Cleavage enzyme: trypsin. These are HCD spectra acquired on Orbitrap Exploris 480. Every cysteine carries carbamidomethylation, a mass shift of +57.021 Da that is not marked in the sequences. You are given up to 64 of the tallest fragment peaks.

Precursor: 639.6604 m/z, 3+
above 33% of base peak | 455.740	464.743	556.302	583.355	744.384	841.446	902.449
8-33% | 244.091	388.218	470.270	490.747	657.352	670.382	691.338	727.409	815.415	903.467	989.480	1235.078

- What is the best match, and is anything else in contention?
  #1 RALELSGNSSSASTPAGPSK - 99%

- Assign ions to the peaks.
  388.218 [y4], 455.740 [b9-H2O++], 464.743 [b9++], 470.270 [b4], 556.302 [y6], 583.355 [b5], 657.352 [y7], 670.382 [b6], 727.409 [b7], 744.384 [y8], 815.415 [y9], 841.446 [b8], 902.449 [y10], 989.480 [y11]

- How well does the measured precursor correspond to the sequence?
  theoretical_mz=639.6606; error=-0.3 ppm.

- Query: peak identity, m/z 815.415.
  m/z 815.415 corresponds to y9, i.e. the last 9 residues (ASTPAGPSK), charge 1+.

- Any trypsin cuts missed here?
  1 missed, following R1.

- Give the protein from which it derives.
  Bromo domain-containing protein (bet-2, Q20947), residues 1020 to 1039.